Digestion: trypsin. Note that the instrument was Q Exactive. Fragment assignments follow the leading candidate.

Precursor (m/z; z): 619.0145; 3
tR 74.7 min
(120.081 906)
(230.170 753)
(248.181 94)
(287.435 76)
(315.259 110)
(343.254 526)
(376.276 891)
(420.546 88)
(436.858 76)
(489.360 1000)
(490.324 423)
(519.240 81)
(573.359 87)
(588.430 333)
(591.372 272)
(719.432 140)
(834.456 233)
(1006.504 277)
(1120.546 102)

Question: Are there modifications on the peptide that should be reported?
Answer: Yes. The peptide carries the following: a TMT 6/10/11-plex tag on the N-terminus and a TMT 6/10/11-plex tag on K12.

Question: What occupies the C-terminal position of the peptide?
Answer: The residue is lysine (K).

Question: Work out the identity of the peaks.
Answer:
mz,ion
376.28,y1
489.36,y2
588.43,y3
343.25,b1
490.32,b2
591.37,b3
719.43,b4
834.46,b5
1006.50,b7
1120.55,b8
573.36,b3-H2O
315.26,a1
120.08,imm. F
230.17,tag ion

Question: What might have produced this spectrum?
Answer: [TMT6plex]-IFTQDGDNFVIK[TMT6plex]
Confidence in the match: almost certain

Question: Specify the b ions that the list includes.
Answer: b1, b2, b3, b4, b5, b7 and b8.

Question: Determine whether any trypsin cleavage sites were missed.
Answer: No site was missed.